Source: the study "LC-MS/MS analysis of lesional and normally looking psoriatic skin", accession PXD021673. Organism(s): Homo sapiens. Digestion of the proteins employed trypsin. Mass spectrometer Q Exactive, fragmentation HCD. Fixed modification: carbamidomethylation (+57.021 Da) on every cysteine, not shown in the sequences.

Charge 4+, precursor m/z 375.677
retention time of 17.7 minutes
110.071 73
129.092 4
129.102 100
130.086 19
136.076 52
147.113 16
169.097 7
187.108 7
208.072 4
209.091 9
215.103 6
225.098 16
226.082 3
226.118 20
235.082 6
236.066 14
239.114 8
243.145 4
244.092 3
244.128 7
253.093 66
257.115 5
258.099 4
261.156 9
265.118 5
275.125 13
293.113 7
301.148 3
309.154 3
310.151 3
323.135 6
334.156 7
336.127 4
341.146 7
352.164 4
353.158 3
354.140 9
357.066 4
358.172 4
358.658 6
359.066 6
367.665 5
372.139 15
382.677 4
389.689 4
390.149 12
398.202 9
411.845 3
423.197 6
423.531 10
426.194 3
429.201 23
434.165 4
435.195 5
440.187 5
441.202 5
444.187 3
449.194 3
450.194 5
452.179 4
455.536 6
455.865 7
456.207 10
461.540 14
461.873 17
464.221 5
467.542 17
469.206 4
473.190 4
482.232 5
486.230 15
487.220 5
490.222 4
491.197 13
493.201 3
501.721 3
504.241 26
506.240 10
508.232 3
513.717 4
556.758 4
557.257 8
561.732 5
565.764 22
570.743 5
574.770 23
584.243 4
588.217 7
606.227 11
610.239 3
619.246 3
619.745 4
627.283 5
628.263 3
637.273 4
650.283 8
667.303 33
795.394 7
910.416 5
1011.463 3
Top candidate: VDHHTDKYENNK (high, 99%)
PTMs: none
Calculated monoisotopic mass: 1498.6801 Da
Explained intensity: 67%
Backbone bonds with an ion: 10 of 11
Protein: Coagulation factor XIII A chain (F13A1, P00488)
Taxon: Homo sapiens
Measured neutral mass: 1498.679 Da
Explained peaks:
  147.11 y1
  261.16 y2
  504.24 y4
  667.30 y5
  334.16 y5(2+)
  795.39 y6
  398.20 y6(2+)
  910.42 y7
  1011.46 y8
  506.24 y8(2+)
  574.77 y9(2+)
  429.20 y10(3+)
  467.54 y11(3+)
  215.10 b2
  352.16 b3
  129.10 y1-H2O
  130.09 y1-NH3
  243.15 y2-H2O
  244.13 y2-NH3
  358.17 y3-NH3
  486.23 y4-H2O
  487.22 y4-NH3
  650.28 y5-NH3
  389.69 y6-NH3(2+)
  565.76 y9-H2O(2+)
  490.22 b8-NH3(2+)
  187.11 a2
  225.10 DH-CO internal
  226.08 EN-H2O internal
  239.11 HT internal
  244.09 EN internal
  253.09 DH internal
  265.12 YE-CO internal
  275.13 HH internal
  293.11 YE internal
  336.13 HTD-H2O internal
  354.14 HTD internal
  390.15 DHH internal
  482.23 HTDK internal
  491.20 DHHT internal
  110.07 H immonium
  136.08 Y immonium